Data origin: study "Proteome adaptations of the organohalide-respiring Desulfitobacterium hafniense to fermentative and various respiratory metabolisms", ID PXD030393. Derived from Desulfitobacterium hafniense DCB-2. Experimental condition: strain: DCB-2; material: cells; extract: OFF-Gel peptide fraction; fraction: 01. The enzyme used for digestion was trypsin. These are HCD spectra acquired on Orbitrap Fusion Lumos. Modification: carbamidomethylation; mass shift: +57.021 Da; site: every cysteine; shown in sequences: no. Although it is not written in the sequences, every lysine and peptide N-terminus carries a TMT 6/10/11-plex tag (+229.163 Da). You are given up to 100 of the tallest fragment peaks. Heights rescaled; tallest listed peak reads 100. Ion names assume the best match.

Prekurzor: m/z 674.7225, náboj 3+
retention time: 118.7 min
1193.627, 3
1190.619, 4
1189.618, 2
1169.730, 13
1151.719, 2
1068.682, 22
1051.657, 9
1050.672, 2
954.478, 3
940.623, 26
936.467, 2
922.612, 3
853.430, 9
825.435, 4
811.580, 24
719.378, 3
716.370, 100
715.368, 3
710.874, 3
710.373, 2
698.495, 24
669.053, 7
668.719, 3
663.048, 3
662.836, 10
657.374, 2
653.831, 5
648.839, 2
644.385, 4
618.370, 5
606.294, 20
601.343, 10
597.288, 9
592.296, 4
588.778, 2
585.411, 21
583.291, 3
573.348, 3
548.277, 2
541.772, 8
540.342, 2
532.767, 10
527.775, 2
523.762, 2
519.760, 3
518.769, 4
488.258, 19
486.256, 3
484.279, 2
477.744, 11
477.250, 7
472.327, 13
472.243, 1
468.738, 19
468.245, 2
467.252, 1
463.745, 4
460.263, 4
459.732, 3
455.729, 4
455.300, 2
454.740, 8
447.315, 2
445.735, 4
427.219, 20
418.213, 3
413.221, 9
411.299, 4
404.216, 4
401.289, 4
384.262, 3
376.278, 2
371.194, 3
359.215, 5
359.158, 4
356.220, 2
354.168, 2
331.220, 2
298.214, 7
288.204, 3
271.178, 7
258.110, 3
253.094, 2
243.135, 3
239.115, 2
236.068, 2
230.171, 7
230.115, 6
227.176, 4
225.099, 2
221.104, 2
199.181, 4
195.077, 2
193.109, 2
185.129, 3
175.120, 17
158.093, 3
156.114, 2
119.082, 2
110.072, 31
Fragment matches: 175.120 [y1 +R]; 288.204 [y2 +L]; 401.289 [y3 +L]; 472.327 [y4 +A]; 585.411 [y5 +I]; 698.495 [y6 +L]; 811.580 [y7 +L]; 940.623 [y8 +E]; 1068.682 [y9 +Q]; 1169.730 [y10 +T]; 359.215 [b1 +E]; 488.258 [b2 +E]; 601.343 [b3 +I]; 716.370 [b4 +D]; 853.430 [b5 +H]; 427.219 [b5++]; 954.478 [b6 +T]; 477.744 [b6++]; 541.772 [b7++ +Q]; 606.294 [b8++ +E]; 662.836 [b9++ +L]; 719.378 [b10++ +L]; 158.093 [y1-NH3]; 271.178 [y2-NH3]; 384.262 [y3-NH3]; 455.300 [y4-NH3]; 922.612 [y8-H2O]; 1050.672 [y9-H2O]; 1051.657 [y9-NH3]; 1151.719 [y10-H2O]; 418.213 [b5-H2O++]; 936.467 [b6-H2O]; 468.738 [b6-H2O++]; 532.767 [b7-H2O++]; 597.288 [b8-H2O++]; 653.831 [b9-H2O++]; 710.373 [b10-H2O++]; 331.220 [a1]; 460.263 [a2]; 573.348 [a3]; 825.435 [a5]; 668.719 [precursor-H2O+++]; 669.053 [precursor-NH3+++]; 185.129 [int(IA)]; 199.181 [int(LL-CO)]; 221.104 [int(HT-H2O)]; 225.099 [int(DH-CO)]; 227.176 [int(LL)]; 230.115 [int(TQ)]; 239.115 [int(HT)]; 243.135 [int(EI)]; 253.094 [int(DH)]; 258.110 [int(QE)]; 298.214 [int(LIA)]; 356.220 [int(ELL)]; 359.158 [int(TQE)]; 371.194 [int(QEL)]; 411.299 [int(LLIA)]; 472.243 [int(TQEL)]; 484.279 [int(QELL)]; 110.072 [immonium H]; 230.171 [intact tag]; 710.874 [b10-H2O++ 13C]
Sequence: EEIDHTQELLIALLR
Confidence: high
Modified residues: only the fixed ones; Precursor error: +4.8 ppm; Bonds covered: 14 of 14; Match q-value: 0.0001; Source protein: Argininosuccinate lyase (argH, B8FWX3); Protein's organism: Desulfitobacterium hafniense; Precursor neutral mass: 2021.146 Da; Order not shown by the fragments: none